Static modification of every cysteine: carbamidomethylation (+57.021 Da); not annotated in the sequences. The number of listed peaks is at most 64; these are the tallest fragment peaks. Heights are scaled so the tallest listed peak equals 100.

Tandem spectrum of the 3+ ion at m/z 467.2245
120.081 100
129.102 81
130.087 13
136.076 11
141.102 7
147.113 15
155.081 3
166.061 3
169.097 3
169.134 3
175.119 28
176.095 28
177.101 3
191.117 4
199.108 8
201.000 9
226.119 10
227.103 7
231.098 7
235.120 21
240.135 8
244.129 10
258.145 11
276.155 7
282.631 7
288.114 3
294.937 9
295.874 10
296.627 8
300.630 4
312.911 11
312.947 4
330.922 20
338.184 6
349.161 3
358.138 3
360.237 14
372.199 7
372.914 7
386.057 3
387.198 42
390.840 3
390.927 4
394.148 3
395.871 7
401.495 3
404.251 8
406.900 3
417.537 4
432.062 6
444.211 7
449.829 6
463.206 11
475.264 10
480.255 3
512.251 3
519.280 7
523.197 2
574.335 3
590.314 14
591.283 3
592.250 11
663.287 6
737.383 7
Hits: {"PHNNEAFADKEK": "near certain, 99%"}
Modified residues: none
Elemental formula: C60H90N18O21
Calculated mass: 1398.6528 Da
Mass error: -0.8 ppm
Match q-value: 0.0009
Source protein: Leucine--tRNA ligase (leuS, Q73K81)
Species: Treponema denticola
Observed mass: 1398.652 Da
Termini: one end was not made by the enzyme
Residues whose order the peaks leave open: P1-H2
Peak labels:
147.113,y1
276.155,y2
404.251,y3
519.280,y4
590.314,y5
737.383,y6
235.120,b2
349.161,b3
463.206,b4
592.250,b5
296.627,b5 2+
663.287,b6
129.102,y1-H2O
130.087,y1-NH3
258.145,y2-H2O
288.114,b5-NH3 2+
358.138,int. NNE
444.211,int. ADKE
120.081,Imm-F

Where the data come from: Sample: Treponema denticola ATCC 35405. The sample: strain: ATCC 35405. The protease here was trypsin. Data were collected on Q Exactive.